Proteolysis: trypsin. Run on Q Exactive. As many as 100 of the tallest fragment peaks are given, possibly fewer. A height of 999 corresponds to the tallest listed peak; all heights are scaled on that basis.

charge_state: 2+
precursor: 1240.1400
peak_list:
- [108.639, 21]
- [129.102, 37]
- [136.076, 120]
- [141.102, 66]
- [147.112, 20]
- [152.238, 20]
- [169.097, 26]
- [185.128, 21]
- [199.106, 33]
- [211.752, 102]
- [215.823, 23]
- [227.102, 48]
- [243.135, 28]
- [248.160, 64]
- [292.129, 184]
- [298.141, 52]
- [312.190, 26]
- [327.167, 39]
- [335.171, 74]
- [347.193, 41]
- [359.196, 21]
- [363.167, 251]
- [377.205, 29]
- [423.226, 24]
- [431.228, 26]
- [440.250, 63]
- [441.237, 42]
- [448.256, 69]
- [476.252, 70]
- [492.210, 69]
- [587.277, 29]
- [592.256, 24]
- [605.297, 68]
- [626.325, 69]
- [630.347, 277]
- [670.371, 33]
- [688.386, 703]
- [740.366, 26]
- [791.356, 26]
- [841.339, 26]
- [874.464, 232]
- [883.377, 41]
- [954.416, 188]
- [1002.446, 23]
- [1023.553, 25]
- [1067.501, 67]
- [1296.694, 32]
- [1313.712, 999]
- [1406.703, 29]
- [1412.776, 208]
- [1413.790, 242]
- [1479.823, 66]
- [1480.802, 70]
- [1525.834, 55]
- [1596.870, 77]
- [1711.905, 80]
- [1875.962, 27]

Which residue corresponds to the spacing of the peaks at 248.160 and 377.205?
The observed gap, 129.045, agrees with the residue mass of glutamate (E), 129.043.

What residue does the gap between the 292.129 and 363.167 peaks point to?
The two peaks differ by 71.038; this matches alanine (A), residue mass 71.037.

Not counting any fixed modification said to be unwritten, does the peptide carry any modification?
No modification to report.

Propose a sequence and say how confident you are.
AGYAIEYDAIVPTQLWPTLETK (confidence 99%)

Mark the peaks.
1313.712 y11, 688.386 y6, 363.167 b4, 1413.790 y12 iso1, 874.464 y7, 1412.776 y12, 954.416 b9, 292.129 b3, 136.076 Imm-Y, 1711.905 y15, 1596.870 y14, 335.171 a4, 476.252 b5, 626.325 internal PTQLW, 448.256 a5, 605.297 b6, 1067.501 b10, 248.160 y2, 440.250 internal PTQL, 1525.834 y13, 883.377 b8, 327.167 internal PTQ, 129.102 y1-H2O, 670.371 y6-H2O, 199.106 internal PT, 1296.694 y11-NH3, 377.205 y3, 587.277 b6-H2O, 243.135 internal IE, 312.190 internal PTL, 185.128 internal AI, 359.196 y3-H2O, 147.112 y1